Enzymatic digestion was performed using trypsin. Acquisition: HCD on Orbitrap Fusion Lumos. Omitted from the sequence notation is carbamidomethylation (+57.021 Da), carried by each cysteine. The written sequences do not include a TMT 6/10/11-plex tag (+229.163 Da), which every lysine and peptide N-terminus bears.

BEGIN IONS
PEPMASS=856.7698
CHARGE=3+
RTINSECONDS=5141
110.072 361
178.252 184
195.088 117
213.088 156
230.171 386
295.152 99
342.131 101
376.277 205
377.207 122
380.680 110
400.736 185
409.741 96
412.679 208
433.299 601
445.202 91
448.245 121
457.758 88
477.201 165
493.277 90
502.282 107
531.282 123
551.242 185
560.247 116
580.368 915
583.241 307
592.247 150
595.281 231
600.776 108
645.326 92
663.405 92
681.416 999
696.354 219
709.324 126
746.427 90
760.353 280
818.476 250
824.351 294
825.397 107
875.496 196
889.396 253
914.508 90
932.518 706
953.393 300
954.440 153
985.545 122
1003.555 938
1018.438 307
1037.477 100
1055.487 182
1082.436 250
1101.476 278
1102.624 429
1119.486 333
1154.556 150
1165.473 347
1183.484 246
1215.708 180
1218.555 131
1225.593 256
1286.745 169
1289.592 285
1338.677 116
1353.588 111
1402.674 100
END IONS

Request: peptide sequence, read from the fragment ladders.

Taking the precursor at m/z 856.7698 with its charge of 3+, we get a neutral mass of 2567.288 Da.

y series (read from the C-terminus; start 19.018, water plus a proton):
y1 376.277: +357.259 = K(+229.16)
y2 433.299: +57.022 = G
y3 580.368: +147.069 = F
y4 681.416: +101.048 = T
y5 818.476: +137.060 = H
y6 875.496: +57.020 = G
y7 932.518: +57.022 = G
y8 1003.555: +71.037 = A
y9 1102.624: +99.069 = V
y10 1215.708: +113.084 = L/I
y11 1286.745: +71.037 = A
MH+ exceeds the last y ion by 1281.55, corresponding to an unassigned stretch

b series | from N-terminus | start H+ (1.007):
b1 377.207: +376.200 = M(+15.99) with the terminal +229.16
b2 448.245: +71.038 = A
b3 595.281: +147.036 = M(+15.99)
b4 709.324: +114.043 = N
b5 824.351: +115.027 = D
b6 953.393: +129.042 = E
b7 1082.436: +129.043 = E
b8 1183.484: +101.048 = T
b10 1353.588: +170.104 = a gap consistent with A + V, or G + L/I

Between the cleavages of b 1183.484 and y 1286.745, by the precursor mass: 99.07 = V

The matched peptide reads M[+15.9949]AM[+15.9949]NDEETVALVAGGHTFGK and has a calculated mass of 2567.277 Da. The steps do not tell L from I, so the letters chosen there are not shown by the ladders.

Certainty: very high, 99%
Interpreted peaks:
y1: 376.28
y2: 433.30
y3: 580.37
y4: 681.42
y5: 818.48
y5^2: 409.74
y6: 875.50
y7: 932.52
y8: 1003.56
y8^2: 502.28
y9: 1102.62
y10: 1215.71
y11: 1286.75
b1: 377.21
b2: 448.25
b3: 595.28
b4: 709.32
b5: 824.35
b6: 953.39
b7: 1082.44
b8: 1183.48
b10: 1353.59
y4-18: 663.41
y5-18^2: 400.74
y7-18: 914.51
y7-18^2: 457.76
y8-18: 985.55
y8-18^2: 493.28
b3-64: 531.28
b4-64: 645.33
b5-64: 760.35
b6-64: 889.40
b7-64: 1018.44
b8-64: 1119.49
b8-18: 1165.47
b9-64: 1218.56
b10-64: 1289.59
b11-64: 1402.67
internal-GH: 195.09
imm(H): 110.07
intact tag: 230.17